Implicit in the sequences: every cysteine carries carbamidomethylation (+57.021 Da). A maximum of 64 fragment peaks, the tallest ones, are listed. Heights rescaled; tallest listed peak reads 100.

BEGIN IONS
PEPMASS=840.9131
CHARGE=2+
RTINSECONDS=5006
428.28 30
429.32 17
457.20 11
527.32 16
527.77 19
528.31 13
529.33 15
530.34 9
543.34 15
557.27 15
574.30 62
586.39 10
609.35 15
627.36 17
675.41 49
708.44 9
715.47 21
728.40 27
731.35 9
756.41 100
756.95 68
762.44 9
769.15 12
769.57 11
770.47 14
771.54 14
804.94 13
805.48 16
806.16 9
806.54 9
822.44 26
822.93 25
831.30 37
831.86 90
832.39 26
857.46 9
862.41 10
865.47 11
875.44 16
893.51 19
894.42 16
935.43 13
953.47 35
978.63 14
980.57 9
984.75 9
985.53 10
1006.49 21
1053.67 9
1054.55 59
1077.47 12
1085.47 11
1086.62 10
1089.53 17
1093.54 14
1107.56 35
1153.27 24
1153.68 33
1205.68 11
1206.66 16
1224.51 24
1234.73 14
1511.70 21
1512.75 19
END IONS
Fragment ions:
- y(5), 574.30
- y(6), 675.41
- y(8), 953.47
- y(9), 1054.55
- y(9) 2+, 527.77
- y(10), 1153.68
- y(11), 1224.51
- y(16) 2+, 805.48
- b(6), 457.20
- b(7), 528.31
- b(8), 627.36
- b(9), 728.40
- b(10), 875.44
- b(11), 1006.49
- b(12), 1107.56
- y(5)-NH3, 557.27
- y(8)-H2O, 935.43
- b(8)-H2O, 609.35
- b(10)-H2O, 857.46
- b(12)-H2O, 1089.53
- parent-H2O 2+, 831.86
Ranked matches:
1) AGASGIAVTFMTPQDSK (secure)
PTMs: none
Chemical formula: C72H117N19O25S
Precursor error: -4.3 ppm
Share of listed intensity explained: 43%
Bonds covered: 8 of 16
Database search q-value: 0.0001

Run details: The sample was prepared from Prymnesium parvum. Recorded for this sample: strain: 12B1; material: lyophilized cell pellet; extract: tryptic peptides (urea/SDS lysate). The digestion used trypsin. Tandem mass spectra were obtained on Orbitrap Fusion by means of CID fragmentation. Fragment masses are of low resolution, good to about 0.5 m/z.